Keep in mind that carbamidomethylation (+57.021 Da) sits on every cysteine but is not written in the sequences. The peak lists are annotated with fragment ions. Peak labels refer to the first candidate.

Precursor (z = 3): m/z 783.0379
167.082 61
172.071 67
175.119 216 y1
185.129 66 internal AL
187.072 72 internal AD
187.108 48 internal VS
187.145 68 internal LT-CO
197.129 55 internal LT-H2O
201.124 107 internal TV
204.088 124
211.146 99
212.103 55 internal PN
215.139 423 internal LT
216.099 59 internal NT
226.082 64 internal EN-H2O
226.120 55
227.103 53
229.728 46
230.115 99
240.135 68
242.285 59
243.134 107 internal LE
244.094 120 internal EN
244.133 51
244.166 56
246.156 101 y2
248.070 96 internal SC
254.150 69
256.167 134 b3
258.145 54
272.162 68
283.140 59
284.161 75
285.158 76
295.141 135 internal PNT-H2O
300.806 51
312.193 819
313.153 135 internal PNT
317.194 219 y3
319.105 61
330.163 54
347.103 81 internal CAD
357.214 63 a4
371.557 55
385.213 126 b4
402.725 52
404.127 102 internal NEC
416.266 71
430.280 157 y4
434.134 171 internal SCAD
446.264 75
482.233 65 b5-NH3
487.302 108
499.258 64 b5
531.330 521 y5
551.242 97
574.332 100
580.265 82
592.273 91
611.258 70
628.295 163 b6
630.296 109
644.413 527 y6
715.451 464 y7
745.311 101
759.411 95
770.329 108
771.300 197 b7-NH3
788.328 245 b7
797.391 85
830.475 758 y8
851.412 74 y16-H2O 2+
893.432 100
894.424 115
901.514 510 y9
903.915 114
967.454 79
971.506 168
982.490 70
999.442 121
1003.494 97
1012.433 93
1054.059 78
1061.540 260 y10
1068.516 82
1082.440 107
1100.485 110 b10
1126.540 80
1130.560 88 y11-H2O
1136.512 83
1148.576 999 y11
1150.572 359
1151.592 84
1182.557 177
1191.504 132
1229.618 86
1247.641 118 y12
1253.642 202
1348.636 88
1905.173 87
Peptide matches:
  AALENECPNTVSCADALTLAAR - 99%
Modifications: only the fixed ones | Formula: C95H159N29O36S2 | Theoretical neutral mass: 2346.0944 Da | Residues the ladder does not order: A1-L3, P8-T10

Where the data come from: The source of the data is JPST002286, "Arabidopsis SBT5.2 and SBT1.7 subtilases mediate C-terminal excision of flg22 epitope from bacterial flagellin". The sample: organism: Arabidopsis thaliana; strain: Columbia; material: submerged culture medium; genotype: wild type; medium: B5 liquid medium with 1% sucrose; extract: Lys-C/trypsin digest. Proteins were proteolysed with trypsin. These are HCD spectra acquired on Q Exactive.